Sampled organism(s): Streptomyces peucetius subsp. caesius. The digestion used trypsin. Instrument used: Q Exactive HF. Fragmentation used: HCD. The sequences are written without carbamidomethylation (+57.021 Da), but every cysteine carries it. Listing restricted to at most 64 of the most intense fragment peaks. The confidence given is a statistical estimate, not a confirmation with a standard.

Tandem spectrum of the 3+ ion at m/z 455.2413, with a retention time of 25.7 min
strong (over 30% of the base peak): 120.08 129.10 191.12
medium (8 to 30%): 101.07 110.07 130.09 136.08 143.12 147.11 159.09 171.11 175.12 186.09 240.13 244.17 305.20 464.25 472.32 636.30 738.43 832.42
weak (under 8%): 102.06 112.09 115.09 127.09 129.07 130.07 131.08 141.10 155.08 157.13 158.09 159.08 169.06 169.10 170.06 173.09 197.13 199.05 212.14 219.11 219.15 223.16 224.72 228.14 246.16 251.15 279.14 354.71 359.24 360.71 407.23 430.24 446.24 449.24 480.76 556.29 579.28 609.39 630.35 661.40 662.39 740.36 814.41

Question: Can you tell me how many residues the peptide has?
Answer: It contains 13 residues.

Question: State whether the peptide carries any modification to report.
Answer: Yes. Mods: deamidation on N9.

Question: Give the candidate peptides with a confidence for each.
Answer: {"AFGQKPVGN(deam)GPYK": "99%"}

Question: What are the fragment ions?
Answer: y1 = 147.11; y3 = 407.23; y4 = 464.25; y5 = 579.28; y6 = 636.30; y8 = 832.42; y9^2+ = 480.76; b2 = 219.11; y1-H2O = 129.10; y1-NH3 = 130.09; a2 = 191.12; p-H2O^3+ = 449.24; imm(Q) = 101.07; imm(F) = 120.08; imm(Y) = 136.08

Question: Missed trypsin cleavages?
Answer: No.

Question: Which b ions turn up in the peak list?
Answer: b2.